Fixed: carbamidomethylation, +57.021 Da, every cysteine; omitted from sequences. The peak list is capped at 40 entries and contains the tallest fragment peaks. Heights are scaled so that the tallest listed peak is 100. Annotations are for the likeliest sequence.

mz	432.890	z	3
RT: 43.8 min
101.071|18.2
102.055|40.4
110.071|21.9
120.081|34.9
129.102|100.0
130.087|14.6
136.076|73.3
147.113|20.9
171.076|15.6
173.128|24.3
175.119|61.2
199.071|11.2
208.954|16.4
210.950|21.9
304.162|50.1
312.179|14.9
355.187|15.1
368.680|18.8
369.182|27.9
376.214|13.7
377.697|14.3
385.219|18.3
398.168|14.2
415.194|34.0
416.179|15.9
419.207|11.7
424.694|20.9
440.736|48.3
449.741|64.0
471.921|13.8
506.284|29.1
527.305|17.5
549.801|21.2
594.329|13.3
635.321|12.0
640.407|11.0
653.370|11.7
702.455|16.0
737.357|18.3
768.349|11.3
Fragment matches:
  175.119 y(1)+ +R
  312.179 y(2)+ +H
  527.305 y(4)+ +SK
  385.219 y(6)++ +EI
  449.741 y(7)++ +E
  506.284 y(8)++ +L
  549.801 y(9)++ +S
  199.071 b(2)+ +[Gln->pyro-Glu]-QS
  376.214 y(6)-H2O++
  440.736 y(7)-H2O++
  171.076 a(2)+
  101.071 imm(Q)
  102.055 imm(E)
  110.071 imm(H)
Candidates:
1. [Gln->pyro-Glu]-QSSLEEISKHR (very high)
Chemical formula: C54H89N17O20
Monoisotopic mass: 1295.6470 Da
Explained intensity: 38%
Backbone bonds with an ion: 7 of 10
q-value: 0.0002
Measured neutral mass: 1295.648 Da
Order not shown by the fragments: Q1-S2, E6-I7, S8-K9

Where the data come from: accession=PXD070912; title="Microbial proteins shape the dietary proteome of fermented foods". Sample details: material: tempeh; extract: SDS lysate, S-Trap tryptic peptides. Protease: trypsin. Instrument: Orbitrap Exploris 480; fragmentation: HCD.